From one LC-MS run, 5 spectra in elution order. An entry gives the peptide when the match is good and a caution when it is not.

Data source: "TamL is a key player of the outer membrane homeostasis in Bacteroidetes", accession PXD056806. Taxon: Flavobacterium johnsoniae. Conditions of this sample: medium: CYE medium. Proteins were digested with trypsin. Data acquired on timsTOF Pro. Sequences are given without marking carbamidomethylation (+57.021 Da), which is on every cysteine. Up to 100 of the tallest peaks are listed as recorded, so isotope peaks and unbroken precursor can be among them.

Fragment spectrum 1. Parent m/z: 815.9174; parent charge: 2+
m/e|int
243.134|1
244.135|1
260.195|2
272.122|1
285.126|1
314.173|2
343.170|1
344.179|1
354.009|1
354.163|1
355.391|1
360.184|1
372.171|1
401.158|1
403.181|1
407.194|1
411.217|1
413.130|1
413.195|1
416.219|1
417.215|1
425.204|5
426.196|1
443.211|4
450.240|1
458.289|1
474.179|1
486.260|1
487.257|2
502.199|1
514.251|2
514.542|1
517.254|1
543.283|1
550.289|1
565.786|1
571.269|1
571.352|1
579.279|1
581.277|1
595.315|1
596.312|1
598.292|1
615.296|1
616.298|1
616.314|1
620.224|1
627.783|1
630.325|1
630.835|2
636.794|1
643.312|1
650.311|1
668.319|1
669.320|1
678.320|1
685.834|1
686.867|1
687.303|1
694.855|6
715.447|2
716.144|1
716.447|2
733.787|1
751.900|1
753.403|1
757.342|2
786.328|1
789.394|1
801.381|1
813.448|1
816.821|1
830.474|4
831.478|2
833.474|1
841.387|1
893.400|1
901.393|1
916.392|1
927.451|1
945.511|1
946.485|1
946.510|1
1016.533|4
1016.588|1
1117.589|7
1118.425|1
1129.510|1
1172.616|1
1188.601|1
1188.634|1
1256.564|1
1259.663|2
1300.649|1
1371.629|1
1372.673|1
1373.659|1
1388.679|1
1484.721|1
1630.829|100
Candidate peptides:
1. EIEAATADDKNNVLK: 99%
Mods: none; Formula: C68H115N19O27; Theoretical neutral mass: 1629.8210 Da; Precursor mass error: -0.4 ppm; Protein match: Glycine dehydrogenase (decarboxylating) (gcvP, A5FMT0); Residues: 871-885; Neutral mass: 1629.820 Da; Residues whose order the peaks leave open: E1-I2, K10-N12
Fragment annotation: 1630.829: precursor, 1117.589: y10, 694.855: y13++, 425.204: b4-H2O, 1016.533: y9, 830.474: y7, 443.211: b4, 831.478: y7 isotope, 260.195: y2, 514.251: b5, 715.447: y6, 314.173: int(IEA), 1259.663: y12, 550.289: y10-H2O++, 1484.721: b14, 1388.679: y13, 272.122: int(EAA), 627.783: b12-H2O++, 615.296: b6, 354.163: b3-H2O, 668.319: b7-H2O, 813.448: y7-NH3, 372.171: b3, 344.179: a3, 616.298: b6 isotope, 636.794: b12++, 243.134: b2, 630.325: y12++, 916.392: b9, 945.511: y8, 1188.634: y11, 1371.629: b13

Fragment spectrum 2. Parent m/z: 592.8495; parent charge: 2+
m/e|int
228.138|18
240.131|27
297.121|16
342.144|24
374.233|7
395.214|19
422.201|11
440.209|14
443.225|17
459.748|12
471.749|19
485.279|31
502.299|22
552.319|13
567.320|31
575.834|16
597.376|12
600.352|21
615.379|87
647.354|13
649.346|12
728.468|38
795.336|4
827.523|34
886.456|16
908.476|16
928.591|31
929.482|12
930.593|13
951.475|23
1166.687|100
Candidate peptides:
1. QQTVILQGGLK: 90%
Mods: none; Formula: C52H93N15O16; Theoretical neutral mass: 1183.6925 Da; Precursor mass error: -6.8 ppm; Protein match: TonB-linked outer membrane protein, SusC/RagA family (SAMN05444388_10450, A0A1M5M556); Residues: 414-424; Neutral mass: 1183.684 Da; Residues whose order the peaks leave open: G8-K11
Fragment annotation: 615.379: y6, 728.468: y7, 827.523: y8, 928.591: y9, 485.279: y5-NH3, 502.299: y5, 908.476: b9-NH3, 440.209: b4-NH3, 552.319: b5-H2O, 374.233: y4

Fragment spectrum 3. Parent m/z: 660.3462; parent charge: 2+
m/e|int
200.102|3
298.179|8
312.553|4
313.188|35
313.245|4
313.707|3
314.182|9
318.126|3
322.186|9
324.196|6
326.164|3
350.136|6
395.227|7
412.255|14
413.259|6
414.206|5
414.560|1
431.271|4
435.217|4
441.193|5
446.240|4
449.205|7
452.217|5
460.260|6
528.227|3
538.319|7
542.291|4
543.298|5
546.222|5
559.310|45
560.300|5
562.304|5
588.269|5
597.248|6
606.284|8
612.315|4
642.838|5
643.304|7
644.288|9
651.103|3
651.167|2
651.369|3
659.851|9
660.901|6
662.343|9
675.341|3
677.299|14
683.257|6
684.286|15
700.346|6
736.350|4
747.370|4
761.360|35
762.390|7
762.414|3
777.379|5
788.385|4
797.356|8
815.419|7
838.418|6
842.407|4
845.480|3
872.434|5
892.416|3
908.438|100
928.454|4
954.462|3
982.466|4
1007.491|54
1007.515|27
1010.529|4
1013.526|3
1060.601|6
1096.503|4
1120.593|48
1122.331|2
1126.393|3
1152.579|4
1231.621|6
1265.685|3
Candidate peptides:
1. AQLVFSDPEVSK: 90%
Mods: none; Formula: C59H94N14O20; Theoretical neutral mass: 1318.6769 Da; Precursor mass error: +0.7 ppm; Protein match: Glucosylceramidase (SAMN05444388_101371, A0A1M5GEM5); Residues: 288-299; Neutral mass: 1318.678 Da; Residues whose order the peaks leave open: A1-Q2, S6-D7, P8-K12
Fragment annotation: 908.438: y8, 1120.593: y10, 559.310: y5, 761.360: y7, 313.188: b3, 1007.515: y9, 412.255: b4, 449.205: int(VFSD), 395.227: b4-NH3, 413.259: b4 isotope, 350.136: int(FSD), 1231.621: y11-NH3, 542.291: b5-NH3, 200.102: b2

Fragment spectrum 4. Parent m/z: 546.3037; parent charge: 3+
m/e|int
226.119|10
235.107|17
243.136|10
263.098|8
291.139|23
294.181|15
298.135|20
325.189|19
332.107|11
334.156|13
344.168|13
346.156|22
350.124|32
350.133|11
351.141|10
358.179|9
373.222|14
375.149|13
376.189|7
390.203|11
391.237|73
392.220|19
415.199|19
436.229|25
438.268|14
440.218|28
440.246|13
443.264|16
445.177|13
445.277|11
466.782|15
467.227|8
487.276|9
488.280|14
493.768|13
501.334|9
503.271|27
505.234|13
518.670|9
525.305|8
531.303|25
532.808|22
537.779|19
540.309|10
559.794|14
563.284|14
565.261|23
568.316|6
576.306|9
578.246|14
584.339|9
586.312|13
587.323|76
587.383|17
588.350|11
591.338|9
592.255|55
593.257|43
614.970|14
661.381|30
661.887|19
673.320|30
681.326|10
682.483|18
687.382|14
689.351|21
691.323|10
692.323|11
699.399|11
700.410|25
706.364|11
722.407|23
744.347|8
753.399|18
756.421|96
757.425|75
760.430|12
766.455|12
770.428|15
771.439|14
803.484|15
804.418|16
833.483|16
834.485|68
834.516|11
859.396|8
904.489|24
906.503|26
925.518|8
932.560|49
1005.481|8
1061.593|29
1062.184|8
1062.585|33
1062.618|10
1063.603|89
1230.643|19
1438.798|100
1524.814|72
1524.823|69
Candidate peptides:
1. ISDFIEVLSNKPFK: 90%
Mods: none; Formula: C77H121N17O22; Theoretical neutral mass: 1635.8872 Da; Precursor mass error: +1.3 ppm; Protein match: ATP-binding protein (Fjoh_3012, A5FFI7); Residues: 718-731; Neutral mass: 1635.889 Da; Residues whose order the peaks leave open: I1-D3, F4-I5, L8-K11, F13-K14
Fragment annotation: 391.237: y3, 932.560: y8, 661.381: y11++, 1061.593: y9, 531.303: y9++, 298.135: b3-H2O, 661.887: y11++ isotope, 753.399: y13-H2O++, 804.418: b7, 833.483: y7, 466.782: y8++, 294.181: y2, 373.222: y3-H2O, 540.309: precursor-H2O+++, 576.306: b5

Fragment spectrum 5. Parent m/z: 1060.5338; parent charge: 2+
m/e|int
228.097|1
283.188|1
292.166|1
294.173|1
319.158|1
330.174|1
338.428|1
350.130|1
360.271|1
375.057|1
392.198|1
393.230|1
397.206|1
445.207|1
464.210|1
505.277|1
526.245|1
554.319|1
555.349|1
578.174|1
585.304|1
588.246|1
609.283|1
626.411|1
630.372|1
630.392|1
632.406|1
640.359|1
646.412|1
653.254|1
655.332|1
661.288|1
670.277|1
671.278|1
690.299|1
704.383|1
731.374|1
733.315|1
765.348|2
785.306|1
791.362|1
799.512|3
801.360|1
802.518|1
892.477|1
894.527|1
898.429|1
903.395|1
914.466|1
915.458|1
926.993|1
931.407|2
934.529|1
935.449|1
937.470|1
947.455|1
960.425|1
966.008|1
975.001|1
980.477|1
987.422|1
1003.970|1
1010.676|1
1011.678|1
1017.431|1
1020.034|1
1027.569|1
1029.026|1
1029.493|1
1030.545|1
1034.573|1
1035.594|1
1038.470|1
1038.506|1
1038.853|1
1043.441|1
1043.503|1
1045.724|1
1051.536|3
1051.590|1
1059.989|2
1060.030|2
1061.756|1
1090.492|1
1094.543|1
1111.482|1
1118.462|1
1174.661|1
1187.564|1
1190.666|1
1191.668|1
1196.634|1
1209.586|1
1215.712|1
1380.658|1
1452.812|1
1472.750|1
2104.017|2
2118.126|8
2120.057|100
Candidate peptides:
1. YKGDGM[+15.9949]YVGVTPALFINMK: 60%
Neutral mass: 2119.053 Da
Fragment annotation: 2120.057: precursor, 1051.536: precursor-H2O++, 1191.668: y11 isotope, 1190.666: y11, 1034.573: y9, 292.166: b2, 987.422: b9, 464.210: b4, 392.198: y3, 505.277: y4, 1452.812: y13